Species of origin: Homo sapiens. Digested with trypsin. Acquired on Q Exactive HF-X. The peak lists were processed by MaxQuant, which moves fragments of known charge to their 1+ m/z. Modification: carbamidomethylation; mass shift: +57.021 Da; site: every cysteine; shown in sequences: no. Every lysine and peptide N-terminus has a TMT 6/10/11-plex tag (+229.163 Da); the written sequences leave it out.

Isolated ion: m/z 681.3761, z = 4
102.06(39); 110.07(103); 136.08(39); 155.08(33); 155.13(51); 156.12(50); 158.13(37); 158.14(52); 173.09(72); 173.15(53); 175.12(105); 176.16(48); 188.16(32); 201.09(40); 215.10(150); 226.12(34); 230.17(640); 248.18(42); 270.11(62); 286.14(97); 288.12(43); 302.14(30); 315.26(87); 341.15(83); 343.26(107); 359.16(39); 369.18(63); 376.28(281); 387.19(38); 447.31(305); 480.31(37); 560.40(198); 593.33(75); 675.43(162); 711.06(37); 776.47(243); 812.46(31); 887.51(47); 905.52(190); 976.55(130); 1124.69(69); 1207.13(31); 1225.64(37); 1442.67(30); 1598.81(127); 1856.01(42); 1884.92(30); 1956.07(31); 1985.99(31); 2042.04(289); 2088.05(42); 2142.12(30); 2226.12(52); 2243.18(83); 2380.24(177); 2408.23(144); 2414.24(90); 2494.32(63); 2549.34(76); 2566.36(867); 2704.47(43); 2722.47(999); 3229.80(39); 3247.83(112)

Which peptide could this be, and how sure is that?
IHTGEKPFECKDCGK (prob. 95%)

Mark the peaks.
  102.06 imm(E)
  110.07 imm(H)
  230.17 cleaved tag
  315.26 a1+
  343.26 b1+
  376.28 y1+
  480.31 b2+
  593.33 y3+
  1124.69 b6+
  1225.64 y6+
  1598.81 y9+
  1956.07 y10+
  2142.12 y12+
  2243.18 y13+
  2380.24 y14+

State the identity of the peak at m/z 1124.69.
The signal at m/z 1124.69 corresponds to b6+, namely the first 6 residues (IHTGEK), charge 1+.

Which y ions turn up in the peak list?
y1, y3, y6, y9, y10, y12, y13 and y14.

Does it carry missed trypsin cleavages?
1, namely after K11.

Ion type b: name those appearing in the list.
b1, b2 and b6.